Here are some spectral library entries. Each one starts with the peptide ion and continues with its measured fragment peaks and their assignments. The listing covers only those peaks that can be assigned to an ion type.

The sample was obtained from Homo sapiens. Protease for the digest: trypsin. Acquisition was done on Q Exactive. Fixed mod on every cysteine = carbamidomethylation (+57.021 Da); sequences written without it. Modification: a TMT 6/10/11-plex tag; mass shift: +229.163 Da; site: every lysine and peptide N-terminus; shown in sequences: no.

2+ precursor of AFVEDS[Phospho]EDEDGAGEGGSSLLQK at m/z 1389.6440
[230.170,100] <whole tag>,
[273.212,20] <a1>,
[301.207,50] <b1>,
[376.275,38] <y1>,
[420.280,17] <a2>,
[448.276,60] <b2>,
[487.306,12] <y2-NH3>,
[504.334,32] <y2>,
[519.349,10] <a3>,
[547.344,21] <b3>,
[617.416,15] <y3>,
[676.386,23] <b4>,
[730.496,8] <y4>,
[791.414,17] <b5>,
[860.434,9] <b6-H3PO4>,
[1018.613,14] <y8>,
[1332.733,14] <y12>
Conf.: 99%